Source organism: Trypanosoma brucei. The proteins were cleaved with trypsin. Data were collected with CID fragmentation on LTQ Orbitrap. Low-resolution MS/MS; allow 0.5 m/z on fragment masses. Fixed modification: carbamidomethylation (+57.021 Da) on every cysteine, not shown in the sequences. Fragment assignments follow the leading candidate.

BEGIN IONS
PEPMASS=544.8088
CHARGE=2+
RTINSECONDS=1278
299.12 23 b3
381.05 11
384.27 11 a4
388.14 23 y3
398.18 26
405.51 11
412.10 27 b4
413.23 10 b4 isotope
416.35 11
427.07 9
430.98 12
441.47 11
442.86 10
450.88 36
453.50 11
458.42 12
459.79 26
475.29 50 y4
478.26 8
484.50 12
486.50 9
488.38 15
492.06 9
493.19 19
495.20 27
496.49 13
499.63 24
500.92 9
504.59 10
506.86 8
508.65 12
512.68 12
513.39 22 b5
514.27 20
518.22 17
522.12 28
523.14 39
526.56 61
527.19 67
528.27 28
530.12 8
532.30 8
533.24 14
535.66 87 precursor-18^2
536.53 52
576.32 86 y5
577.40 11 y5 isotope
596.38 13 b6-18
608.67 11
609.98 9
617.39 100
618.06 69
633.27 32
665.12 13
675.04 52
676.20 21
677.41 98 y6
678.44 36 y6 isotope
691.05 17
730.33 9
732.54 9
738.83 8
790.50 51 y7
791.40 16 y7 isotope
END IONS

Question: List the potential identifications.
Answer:
* LGQLTTSNVR: 0.99